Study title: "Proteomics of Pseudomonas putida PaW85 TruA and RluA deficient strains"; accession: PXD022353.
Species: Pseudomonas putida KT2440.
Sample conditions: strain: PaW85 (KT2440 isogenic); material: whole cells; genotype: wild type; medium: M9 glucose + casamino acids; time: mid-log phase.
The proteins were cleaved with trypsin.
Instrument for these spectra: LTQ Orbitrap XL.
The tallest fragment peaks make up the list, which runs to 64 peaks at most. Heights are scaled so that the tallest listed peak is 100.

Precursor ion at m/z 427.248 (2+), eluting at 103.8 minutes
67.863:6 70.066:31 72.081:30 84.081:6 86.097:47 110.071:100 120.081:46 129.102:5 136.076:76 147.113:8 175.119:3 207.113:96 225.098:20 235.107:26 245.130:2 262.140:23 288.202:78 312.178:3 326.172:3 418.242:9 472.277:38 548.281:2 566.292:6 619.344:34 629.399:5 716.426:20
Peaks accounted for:
86.097	L/I immonium
110.071	H immonium
175.119	y1
225.098	b2
288.202	y2
418.242	prec-H2O²⁺
548.281	b5-H2O
566.292	b5
629.399	y5
716.426	y6
Proposed peptide: HSLLDLR
ID confidence: 0.95
Alternative assignments: n/a
Modified residues: none | Formula: C37H64N12O11 | Theoretical neutral mass: 852.4818 Da | Explained intensity: 40% | Backbone bonds with an ion: 4 of 6 | Protein match: Peptidase, TldD/PmbA family (PP_4949, Q88D78) | Location: 92-98 | Organism: Pseudomonas putida | Observed mass: 852.481 Da